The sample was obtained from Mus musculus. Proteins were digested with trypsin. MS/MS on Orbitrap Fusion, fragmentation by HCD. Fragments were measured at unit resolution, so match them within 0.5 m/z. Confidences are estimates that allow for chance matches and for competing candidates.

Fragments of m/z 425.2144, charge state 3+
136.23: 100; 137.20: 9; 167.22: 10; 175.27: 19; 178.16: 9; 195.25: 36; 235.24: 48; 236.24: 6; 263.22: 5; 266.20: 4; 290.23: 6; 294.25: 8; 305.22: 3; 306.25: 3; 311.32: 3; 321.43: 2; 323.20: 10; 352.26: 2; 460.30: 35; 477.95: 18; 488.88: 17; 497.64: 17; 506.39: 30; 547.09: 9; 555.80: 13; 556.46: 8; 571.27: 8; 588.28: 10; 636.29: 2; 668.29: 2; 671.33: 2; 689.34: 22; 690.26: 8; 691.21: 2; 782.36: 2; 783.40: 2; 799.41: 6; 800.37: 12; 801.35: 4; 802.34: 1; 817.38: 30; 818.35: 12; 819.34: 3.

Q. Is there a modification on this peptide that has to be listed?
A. No reportable modification.

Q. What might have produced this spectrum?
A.
#1 YVGHQTQGLDR (prob. 99%)

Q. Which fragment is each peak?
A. 136.23 = imm. Y | 175.27 = y1 | 235.24 = a2 | 263.22 = b2 | 290.23 = y2 | 460.30 = y4 | 477.95 = y8^2 | 506.39 = y9^2 | 555.80 = y10^2 | 571.27 = y5-17 | 588.28 = y5 | 689.34 = y6 | 690.26 = y6 13C | 799.41 = y7-18 | 800.37 = y7-17 | 801.35 = y7-17 13C | 817.38 = y7 | 818.35 = y7 13C

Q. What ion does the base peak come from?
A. mz=136.23; ion=imm. Y; description=the immonium ion of tyrosine

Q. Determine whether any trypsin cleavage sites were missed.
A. Zero missed sites.